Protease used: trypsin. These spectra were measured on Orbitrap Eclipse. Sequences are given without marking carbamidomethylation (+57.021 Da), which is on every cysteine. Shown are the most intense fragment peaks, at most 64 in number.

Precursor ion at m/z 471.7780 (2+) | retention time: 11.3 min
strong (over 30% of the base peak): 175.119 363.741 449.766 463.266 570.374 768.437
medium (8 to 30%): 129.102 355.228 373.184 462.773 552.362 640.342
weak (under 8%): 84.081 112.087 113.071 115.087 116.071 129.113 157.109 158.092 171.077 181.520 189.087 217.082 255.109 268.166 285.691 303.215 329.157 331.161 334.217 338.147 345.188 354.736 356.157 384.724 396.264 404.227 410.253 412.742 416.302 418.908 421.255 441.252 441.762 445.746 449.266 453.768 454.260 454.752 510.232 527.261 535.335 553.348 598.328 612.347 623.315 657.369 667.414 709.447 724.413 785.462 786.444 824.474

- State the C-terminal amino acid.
  Arginine, written R.

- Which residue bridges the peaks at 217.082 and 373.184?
  The gap amounts to 156.102; the matching residue is arginine (R) at residue mass 156.101.

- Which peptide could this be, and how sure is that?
  TDRPGLKR
Reliability: confident

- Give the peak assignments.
  363.741 = y6^2, 175.119 = y1, 570.374 = y5, 768.437 = b7, 463.266 = p-NH3^2, 373.184 = b3, 462.773 = p-H2O^2, 355.228 = y6-NH3^2, 640.342 = b6, 412.742 = y7-NH3^2, 612.347 = a6, 217.082 = b2, 112.087 = Imm-R-NH3, 709.447 = y6-NH3, 553.348 = y5-NH3, 285.691 = y5^2, 356.157 = b3-NH3, 421.255 = y7^2, 345.188 = a3, 189.087 = a2, 84.081 = Imm-K-NH3, 158.092 = y1-NH3, 396.264 = internal-PGLK, 157.109 = y1-H2O, 824.474 = y7-NH3, 303.215 = y2, 384.724 = b7^2, 268.166 = internal-PGL, 527.261 = b5, 510.232 = b5-NH3, 623.315 = b6-NH3, 416.302 = y3, 129.113 = Imm-R